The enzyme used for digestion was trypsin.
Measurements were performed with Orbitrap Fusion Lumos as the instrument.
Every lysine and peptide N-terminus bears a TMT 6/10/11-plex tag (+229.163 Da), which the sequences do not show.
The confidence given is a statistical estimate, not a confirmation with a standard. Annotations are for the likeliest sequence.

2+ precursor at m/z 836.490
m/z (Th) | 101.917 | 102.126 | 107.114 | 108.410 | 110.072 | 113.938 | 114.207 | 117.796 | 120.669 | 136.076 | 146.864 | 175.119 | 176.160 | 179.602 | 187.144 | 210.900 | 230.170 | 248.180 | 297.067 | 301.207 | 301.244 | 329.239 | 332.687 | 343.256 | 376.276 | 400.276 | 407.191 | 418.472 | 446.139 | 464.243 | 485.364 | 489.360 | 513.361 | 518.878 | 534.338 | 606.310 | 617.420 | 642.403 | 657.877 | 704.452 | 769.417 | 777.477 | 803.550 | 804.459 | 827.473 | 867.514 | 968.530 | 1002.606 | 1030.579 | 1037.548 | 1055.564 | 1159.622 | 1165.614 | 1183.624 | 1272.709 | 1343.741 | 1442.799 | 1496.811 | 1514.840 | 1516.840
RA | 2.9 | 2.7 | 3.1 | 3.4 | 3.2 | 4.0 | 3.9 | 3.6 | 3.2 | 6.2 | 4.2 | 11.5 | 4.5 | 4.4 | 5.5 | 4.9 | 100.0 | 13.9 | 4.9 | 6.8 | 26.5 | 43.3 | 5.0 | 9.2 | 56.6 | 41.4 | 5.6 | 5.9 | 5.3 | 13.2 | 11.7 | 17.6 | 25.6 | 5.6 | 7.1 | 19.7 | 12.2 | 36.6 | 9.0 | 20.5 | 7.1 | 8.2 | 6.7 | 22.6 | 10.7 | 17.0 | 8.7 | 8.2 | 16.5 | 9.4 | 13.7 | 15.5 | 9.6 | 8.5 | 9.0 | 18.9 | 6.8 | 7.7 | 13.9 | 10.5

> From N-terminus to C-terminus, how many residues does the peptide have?
The peptide has 10 residues.

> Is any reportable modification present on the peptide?
No, none to report.

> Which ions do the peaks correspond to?
y1 +K (376.276) | y2 +L (489.360) | y3 +Q (617.420) | y4 +S (704.452) | y5 +Y (867.514) | y6 +Y (1030.579) | y7 +E (1159.622) | y8 +I (1272.709) | y9 +A (1343.741) | b1 +V (329.239) | b2 +A (400.276) | b3 +I (513.361) | b4 +E (642.403) | b6 +YY (968.530) | b7 +S (1055.564) | b8 +Q (1183.624) | b7-18 (1037.548) | b8-18 (1165.614) | a1 (301.244) | a3 (485.364) | imm Y (136.076) | tag ion (230.170)

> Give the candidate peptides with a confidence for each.
VAIEYYSQLK
Reliability: 99%

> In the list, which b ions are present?
b1, b2, b3, b4, b6, b7 and b8.

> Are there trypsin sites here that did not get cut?
There are none.